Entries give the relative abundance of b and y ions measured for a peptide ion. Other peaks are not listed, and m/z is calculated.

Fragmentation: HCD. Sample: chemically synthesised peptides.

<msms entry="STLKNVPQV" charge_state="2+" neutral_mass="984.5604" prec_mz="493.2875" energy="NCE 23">
<data>
<ion mass="118.086" rel_int="80" assignment="y1"/>
<ion mass="189.087" rel_int="160" assignment="b2"/>
<ion mass="246.145" rel_int="70" assignment="y2"/>
<ion mass="322.192" rel_int="10" assignment="b6++"/>
<ion mass="343.198" rel_int="549" assignment="y3"/>
<ion mass="370.719" rel_int="150" assignment="b7++"/>
<ion mass="399.248" rel_int="30" assignment="y7++"/>
<ion mass="430.266" rel_int="20" assignment="b4"/>
<ion mass="434.748" rel_int="250" assignment="b8++"/>
<ion mass="442.266" rel_int="10" assignment="y4"/>
<ion mass="544.309" rel_int="40" assignment="b5"/>
<ion mass="643.377" rel_int="999" assignment="b6"/>
<ion mass="684.404" rel_int="90" assignment="y6"/>
<ion mass="740.430" rel_int="140" assignment="b7"/>
<ion mass="797.488" rel_int="180" assignment="y7"/>
<ion mass="868.489" rel_int="210" assignment="b8"/>
</data>
</msms>

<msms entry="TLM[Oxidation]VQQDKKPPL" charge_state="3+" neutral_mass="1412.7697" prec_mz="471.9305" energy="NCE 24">
<data>
<ion mass="132.102" rel_int="20" assignment="y1"/>
<ion mass="215.139" rel_int="170" assignment="b2"/>
<ion mass="229.155" rel_int="30" assignment="y2"/>
<ion mass="326.207" rel_int="120" assignment="y3"/>
<ion mass="362.174" rel_int="20" assignment="b3"/>
<ion mass="454.302" rel_int="10" assignment="y4"/>
<ion mass="477.274" rel_int="40" assignment="y8++"/>
<ion mass="526.809" rel_int="180" assignment="y9++"/>
<ion mass="582.397" rel_int="20" assignment="y5"/>
<ion mass="600.326" rel_int="999" assignment="y10++"/>
<ion mass="656.868" rel_int="90" assignment="y11++"/>
</data>
</msms>

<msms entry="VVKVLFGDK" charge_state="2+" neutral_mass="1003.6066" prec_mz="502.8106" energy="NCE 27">
<data>
<ion mass="147.113" rel_int="70" assignment="y1"/>
<ion mass="199.144" rel_int="300" assignment="b2"/>
<ion mass="262.140" rel_int="20" assignment="y2"/>
<ion mass="319.161" rel_int="70" assignment="y3"/>
<ion mass="327.239" rel_int="50" assignment="b3"/>
<ion mass="403.742" rel_int="819" assignment="y7++"/>
<ion mass="426.307" rel_int="100" assignment="b4"/>
<ion mass="453.276" rel_int="330" assignment="y8++"/>
<ion mass="466.230" rel_int="140" assignment="y4"/>
<ion mass="539.392" rel_int="30" assignment="b5"/>
<ion mass="579.314" rel_int="270" assignment="y5"/>
<ion mass="678.382" rel_int="529" assignment="y6"/>
<ion mass="686.460" rel_int="20" assignment="b6"/>
<ion mass="806.477" rel_int="999" assignment="y7"/>
<ion mass="858.508" rel_int="40" assignment="b8"/>
<ion mass="905.545" rel_int="110" assignment="y8"/>
</data>
</msms>

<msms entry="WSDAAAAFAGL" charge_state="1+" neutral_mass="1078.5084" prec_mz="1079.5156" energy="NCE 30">
<data>
<ion mass="132.102" rel_int="70" assignment="y1"/>
<ion mass="189.123" rel_int="140" assignment="y2"/>
<ion mass="260.160" rel_int="160" assignment="y3"/>
<ion mass="389.146" rel_int="569" assignment="b3"/>
<ion mass="460.183" rel_int="529" assignment="b4"/>
<ion mass="478.266" rel_int="110" assignment="y5"/>
<ion mass="531.220" rel_int="729" assignment="b5"/>
<ion mass="602.257" rel_int="939" assignment="b6"/>
<ion mass="673.294" rel_int="999" assignment="b7"/>
<ion mass="820.362" rel_int="470" assignment="b8"/>
<ion mass="891.400" rel_int="270" assignment="b9"/>
</data>
</msms>

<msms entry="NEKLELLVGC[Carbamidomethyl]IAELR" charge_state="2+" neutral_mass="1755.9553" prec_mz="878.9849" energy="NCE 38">
<data>
<ion mass="175.119" rel_int="330" assignment="y1"/>
<ion mass="244.093" rel_int="300" assignment="b2"/>
<ion mass="288.203" rel_int="490" assignment="y2"/>
<ion mass="372.188" rel_int="130" assignment="b3"/>
<ion mass="417.246" rel_int="70" assignment="y3"/>
<ion mass="485.272" rel_int="430" assignment="b4"/>
<ion mass="488.283" rel_int="100" assignment="y4"/>
<ion mass="601.367" rel_int="70" assignment="y5"/>
<ion mass="614.314" rel_int="200" assignment="b5"/>
<ion mass="727.398" rel_int="140" assignment="b6"/>
<ion mass="757.442" rel_int="40" assignment="y13++"/>
<ion mass="761.397" rel_int="130" assignment="y6"/>
<ion mass="818.419" rel_int="999" assignment="y7"/>
<ion mass="840.483" rel_int="50" assignment="b7"/>
<ion mass="917.487" rel_int="919" assignment="y8"/>
<ion mass="939.551" rel_int="20" assignment="b8"/>
<ion mass="1030.571" rel_int="899" assignment="y9"/>
<ion mass="1143.655" rel_int="699" assignment="y10"/>
<ion mass="1272.698" rel_int="829" assignment="y11"/>
<ion mass="1385.782" rel_int="559" assignment="y12"/>
<ion mass="1513.877" rel_int="50" assignment="y13"/>
</data>
</msms>

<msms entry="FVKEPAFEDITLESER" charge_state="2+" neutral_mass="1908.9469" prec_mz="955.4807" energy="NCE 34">
<data>
<ion mass="175.119" rel_int="100" assignment="y1"/>
<ion mass="247.144" rel_int="60" assignment="b2"/>
<ion mass="375.239" rel_int="50" assignment="b3"/>
<ion mass="391.194" rel_int="110" assignment="y3"/>
<ion mass="504.282" rel_int="320" assignment="b4"/>
<ion mass="520.236" rel_int="50" assignment="y4"/>
<ion mass="633.320" rel_int="50" assignment="y5"/>
<ion mass="703.844" rel_int="40" assignment="y12++"/>
<ion mass="734.368" rel_int="110" assignment="y6"/>
<ion mass="832.412" rel_int="30" assignment="y14++"/>
<ion mass="847.452" rel_int="260" assignment="y7"/>
<ion mass="962.479" rel_int="150" assignment="y8"/>
<ion mass="1091.521" rel_int="120" assignment="y9"/>
<ion mass="1238.590" rel_int="150" assignment="y10"/>
<ion mass="1309.627" rel_int="120" assignment="y11"/>
<ion mass="1406.680" rel_int="999" assignment="y12"/>
<ion mass="1535.722" rel_int="130" assignment="y13"/>
<ion mass="1663.817" rel_int="40" assignment="y14"/>
</data>
</msms>

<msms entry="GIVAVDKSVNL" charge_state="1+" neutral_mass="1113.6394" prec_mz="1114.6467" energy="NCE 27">
<data>
<ion mass="270.181" rel_int="186" assignment="b3"/>
<ion mass="341.218" rel_int="440" assignment="b4"/>
<ion mass="440.287" rel_int="266" assignment="b5"/>
<ion mass="555.314" rel_int="346" assignment="b6"/>
<ion mass="560.340" rel_int="533" assignment="y5"/>
<ion mass="675.367" rel_int="626" assignment="y6"/>
<ion mass="683.409" rel_int="653" assignment="b7"/>
<ion mass="770.441" rel_int="893" assignment="b8"/>
<ion mass="774.436" rel_int="346" assignment="y7"/>
<ion mass="845.473" rel_int="253" assignment="y8"/>
<ion mass="869.509" rel_int="999" assignment="b9"/>
<ion mass="983.552" rel_int="573" assignment="b10"/>
</data>
</msms>

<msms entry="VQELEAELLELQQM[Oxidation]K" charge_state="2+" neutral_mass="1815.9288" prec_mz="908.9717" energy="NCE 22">
<data>
<ion mass="147.113" rel_int="115" assignment="y1"/>
<ion mass="228.134" rel_int="461" assignment="b2"/>
<ion mass="294.148" rel_int="250" assignment="y2"/>
<ion mass="357.177" rel_int="480" assignment="b3"/>
<ion mass="422.207" rel_int="557" assignment="y3"/>
<ion mass="470.261" rel_int="288" assignment="b4"/>
<ion mass="550.265" rel_int="692" assignment="y4"/>
<ion mass="599.304" rel_int="307" assignment="b5"/>
<ion mass="663.349" rel_int="634" assignment="y5"/>
<ion mass="670.341" rel_int="250" assignment="b6"/>
<ion mass="792.392" rel_int="999" assignment="y6"/>
<ion mass="795.408" rel_int="96" assignment="y13++"/>
<ion mass="799.383" rel_int="365" assignment="b7"/>
<ion mass="859.438" rel_int="96" assignment="y14++"/>
<ion mass="905.476" rel_int="749" assignment="y7"/>
<ion mass="912.467" rel_int="577" assignment="b8"/>
<ion mass="1018.560" rel_int="461" assignment="y8"/>
<ion mass="1025.551" rel_int="480" assignment="b9"/>
<ion mass="1147.603" rel_int="365" assignment="y9"/>
<ion mass="1154.594" rel_int="403" assignment="b10"/>
<ion mass="1218.640" rel_int="480" assignment="y10"/>
<ion mass="1267.678" rel_int="269" assignment="b11"/>
<ion mass="1347.682" rel_int="346" assignment="y11"/>
<ion mass="1395.737" rel_int="135" assignment="b12"/>
<ion mass="1460.766" rel_int="192" assignment="y12"/>
<ion mass="1523.795" rel_int="38" assignment="b13"/>
<ion mass="1589.809" rel_int="269" assignment="y13"/>
<ion mass="1670.831" rel_int="58" assignment="b14"/>
</data>
</msms>

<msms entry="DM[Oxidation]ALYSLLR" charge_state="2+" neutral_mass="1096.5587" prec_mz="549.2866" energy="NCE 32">
<data>
<ion mass="175.119" rel_int="150" assignment="y1"/>
<ion mass="263.070" rel_int="739" assignment="b2"/>
<ion mass="288.203" rel_int="50" assignment="y2"/>
<ion mass="334.107" rel_int="689" assignment="b3"/>
<ion mass="401.287" rel_int="50" assignment="y3"/>
<ion mass="447.191" rel_int="60" assignment="b4"/>
<ion mass="488.319" rel_int="340" assignment="y4"/>
<ion mass="651.382" rel_int="969" assignment="y5"/>
<ion mass="764.466" rel_int="539" assignment="y6"/>
<ion mass="835.504" rel_int="999" assignment="y7"/>
</data>
</msms>

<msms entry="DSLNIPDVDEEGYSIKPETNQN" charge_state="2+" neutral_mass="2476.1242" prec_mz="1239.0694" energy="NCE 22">
<data>
<ion mass="316.150" rel_int="50" assignment="b3"/>
<ion mass="375.162" rel_int="30" assignment="y3"/>
<ion mass="430.193" rel_int="769" assignment="b4"/>
<ion mass="476.210" rel_int="50" assignment="y4"/>
<ion mass="543.277" rel_int="999" assignment="b5"/>
<ion mass="640.330" rel_int="40" assignment="b6"/>
<ion mass="702.305" rel_int="340" assignment="y6"/>
<ion mass="830.400" rel_int="290" assignment="y7"/>
<ion mass="854.425" rel_int="100" assignment="b8"/>
<ion mass="967.934" rel_int="200" assignment="y17++"/>
<ion mass="969.452" rel_int="100" assignment="b9"/>
<ion mass="1024.476" rel_int="50" assignment="y18++"/>
<ion mass="1030.516" rel_int="160" assignment="y9"/>
</data>
</msms>